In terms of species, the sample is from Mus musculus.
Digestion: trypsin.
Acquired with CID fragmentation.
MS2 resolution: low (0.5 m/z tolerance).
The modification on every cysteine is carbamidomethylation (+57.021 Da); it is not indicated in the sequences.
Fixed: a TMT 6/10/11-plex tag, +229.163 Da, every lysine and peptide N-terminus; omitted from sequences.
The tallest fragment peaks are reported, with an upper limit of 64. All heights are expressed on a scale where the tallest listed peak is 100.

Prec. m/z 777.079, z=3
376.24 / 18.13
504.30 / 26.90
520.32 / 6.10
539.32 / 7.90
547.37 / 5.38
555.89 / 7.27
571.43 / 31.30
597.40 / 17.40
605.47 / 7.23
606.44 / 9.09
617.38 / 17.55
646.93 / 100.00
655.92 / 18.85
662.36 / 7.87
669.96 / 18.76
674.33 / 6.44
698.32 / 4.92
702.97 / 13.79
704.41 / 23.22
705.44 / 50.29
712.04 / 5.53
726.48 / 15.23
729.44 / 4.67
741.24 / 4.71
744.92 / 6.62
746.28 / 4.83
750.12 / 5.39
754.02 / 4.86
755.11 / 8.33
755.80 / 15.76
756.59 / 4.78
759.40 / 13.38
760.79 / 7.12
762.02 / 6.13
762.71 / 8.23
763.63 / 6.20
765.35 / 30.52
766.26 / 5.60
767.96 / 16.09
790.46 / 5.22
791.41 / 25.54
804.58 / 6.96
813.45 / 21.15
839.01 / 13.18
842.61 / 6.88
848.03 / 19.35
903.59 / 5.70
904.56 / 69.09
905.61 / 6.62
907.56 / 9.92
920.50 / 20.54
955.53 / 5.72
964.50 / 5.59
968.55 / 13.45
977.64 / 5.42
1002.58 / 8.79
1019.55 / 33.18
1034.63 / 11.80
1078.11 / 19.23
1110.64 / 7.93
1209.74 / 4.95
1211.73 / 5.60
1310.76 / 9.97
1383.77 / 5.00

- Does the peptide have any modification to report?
  The answer is no.

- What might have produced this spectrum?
  DLLPGQDAATVVESSIQNSR, 0.99

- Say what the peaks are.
  y3 (376.24) | y4 (504.30) | b3 (571.43) | b10-H2O^2 (597.40) | b10^2 (606.44) | y5 (617.38) | b11-H2O^2 (646.93) | b11^2 (655.92) | y6 (704.41) | b12^2 (705.44) | y7 (791.41) | b14-H2O^2 (804.58) | b14^2 (813.45) | b15-H2O^2 (848.03) | b16-H2O^2 (904.56) | y8 (920.50) | b7 (968.55) | b17^2 (977.64) | y9-NH3 (1002.58) | y9 (1019.55) | b18^2 (1034.63) | b19^2 (1078.11) | b9 (1110.64) | b10 (1211.73) | b11 (1310.76)

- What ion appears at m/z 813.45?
  The peak at m/z 813.45 is assigned to b14^2, which represents the first 14 residues (DLLPGQDAATVVES), charge 2+.